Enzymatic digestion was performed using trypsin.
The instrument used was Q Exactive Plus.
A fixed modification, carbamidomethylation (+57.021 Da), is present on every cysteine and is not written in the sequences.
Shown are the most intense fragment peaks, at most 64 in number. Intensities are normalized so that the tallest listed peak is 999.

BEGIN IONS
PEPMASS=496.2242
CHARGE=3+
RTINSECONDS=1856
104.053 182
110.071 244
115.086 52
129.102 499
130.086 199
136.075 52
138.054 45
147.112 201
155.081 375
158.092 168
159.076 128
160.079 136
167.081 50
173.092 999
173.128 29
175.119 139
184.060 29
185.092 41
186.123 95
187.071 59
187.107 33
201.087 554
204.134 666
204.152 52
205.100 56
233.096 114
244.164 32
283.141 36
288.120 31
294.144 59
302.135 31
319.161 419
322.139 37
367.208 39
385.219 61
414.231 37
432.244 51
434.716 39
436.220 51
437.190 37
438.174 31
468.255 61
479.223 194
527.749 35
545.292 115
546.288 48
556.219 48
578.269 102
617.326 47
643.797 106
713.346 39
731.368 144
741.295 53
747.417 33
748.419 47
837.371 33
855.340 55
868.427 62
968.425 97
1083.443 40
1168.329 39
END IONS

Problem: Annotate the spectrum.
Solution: y1 +K (147.112), y2 +G (204.134), y3 +N(deam) (319.161), y4 +L (432.244), y5 +N (546.288), y6 +A (617.326), y7 +N (731.368), y8 +H (868.427), y8 2+ (434.716), y10 2+ +GE (527.749), y11 2+ +T (578.269), y12 2+ +M (643.797), b2 +AE (201.087), y1-H2O (129.102), y1-NH3 (130.086), y2-H2O (186.123), y2-NH3 (187.107), y3-NH3 (302.135), a2 (173.092), int(TG) (159.076), int(GE) (187.071), int(MT-CO) (205.100), int(MT) (233.096), int(TGE) (288.120), int(HNAN) (437.190), int(GEHN) (438.174), imm M (104.053), imm H (110.071)

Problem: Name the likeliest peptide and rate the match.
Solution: AEMTGEHNANLN(deam)GK 99%

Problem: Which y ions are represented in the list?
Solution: y1, y2, y3, y4, y5, y6, y7, y8, y10, y11 and y12.

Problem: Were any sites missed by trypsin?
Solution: Zero missed sites.

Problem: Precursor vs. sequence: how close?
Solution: The deviation from the calculated m/z of 496.2245 is -0.7 ppm.

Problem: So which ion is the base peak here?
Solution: Ion a2 is the peak at m/z 173.092: the first 2 residues (AE), charge 1+, minus CO.